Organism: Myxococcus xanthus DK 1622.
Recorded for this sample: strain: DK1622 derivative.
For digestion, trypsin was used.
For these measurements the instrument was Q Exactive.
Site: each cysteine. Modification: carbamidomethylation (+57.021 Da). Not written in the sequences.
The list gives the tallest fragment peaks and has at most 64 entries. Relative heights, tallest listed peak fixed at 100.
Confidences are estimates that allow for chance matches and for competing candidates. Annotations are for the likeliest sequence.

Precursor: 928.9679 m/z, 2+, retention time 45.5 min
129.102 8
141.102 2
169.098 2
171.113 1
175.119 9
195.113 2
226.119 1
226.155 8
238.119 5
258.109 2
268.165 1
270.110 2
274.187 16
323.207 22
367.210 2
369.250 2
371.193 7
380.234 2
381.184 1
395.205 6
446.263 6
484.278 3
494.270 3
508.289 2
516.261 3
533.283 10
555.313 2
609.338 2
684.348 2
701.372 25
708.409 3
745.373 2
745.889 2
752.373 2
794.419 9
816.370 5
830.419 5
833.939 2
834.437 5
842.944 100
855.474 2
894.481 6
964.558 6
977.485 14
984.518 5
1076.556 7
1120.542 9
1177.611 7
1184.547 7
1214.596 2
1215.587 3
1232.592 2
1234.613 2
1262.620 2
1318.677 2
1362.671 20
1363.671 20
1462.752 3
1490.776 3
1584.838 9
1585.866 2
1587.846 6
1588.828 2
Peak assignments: 175.119 (y1) | 533.283 (y5) | 701.372 (y7) | 830.419 (y8) | 977.485 (y9) | 1076.556 (y10) | 1177.611 (y11) | 1362.671 (y13) | 1490.776 (y14) | 745.889 (y14 2+) | 1587.846 (y15) | 794.419 (y15 2+) | 842.944 (y16 2+) | 270.110 (b3) | 516.261 (y5-NH3) | 684.348 (y7-NH3) | 833.939 (y16-H2O 2+) | 834.437 (y16-NH3 2+) | 141.102 (int PA-CO) | 169.098 (int PA) | 195.113 (int PP) | 226.119 (int APG) | 226.155 (int PK) | 323.207 (int PPK) | 508.289 (int PPKGQ) | 609.338 (int PPKGQT) | 1363.671 (y13 isotope)
Proposed peptide: GDPPKGQTVFEPAPGGFR
Probability correct: 99%
Lower-ranked matches: -
Calculated mass: 1855.9217 Da
Precursor error: -0.2 ppm
Share of listed intensity explained: 67%
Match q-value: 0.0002
Source protein: Methylenetetrahydrofolate reductase (metF, Q1D7X5)
Location: 108-125
Precursor neutral mass: 1855.921 Da